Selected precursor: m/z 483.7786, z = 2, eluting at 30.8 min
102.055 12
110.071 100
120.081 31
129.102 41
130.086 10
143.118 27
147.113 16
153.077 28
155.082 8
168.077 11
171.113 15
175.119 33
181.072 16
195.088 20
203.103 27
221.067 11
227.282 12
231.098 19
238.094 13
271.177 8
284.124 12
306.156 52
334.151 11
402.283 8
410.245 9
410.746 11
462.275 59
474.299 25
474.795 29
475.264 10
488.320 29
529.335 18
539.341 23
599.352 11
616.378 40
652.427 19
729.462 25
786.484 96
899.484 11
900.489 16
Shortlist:
1) [Carbamyl]-HGLQSILR, probability 90%
Mods: carbamylation on the N-terminus; Formula: C41H71N15O12; Monoisotopic mass: 965.5407 Da; Cleavages seen: 5 of 7; Observed mass: 965.543 Da
Identified fragments: 110.07 (imm H), 786.48 (y7), 616.38 (y5), 175.12 (y1), 488.32 (y4), 153.08 (a1), 143.12 (GL-CO internal), 729.46 (y6), 181.07 (b1), 171.11 (GL internal), 238.09 (b2), 599.35 (y5-NH3), 475.26 (prec-NH3++), 271.18 (y2-NH3)

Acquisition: Protease: trypsin. The method of fragmentation was HCD.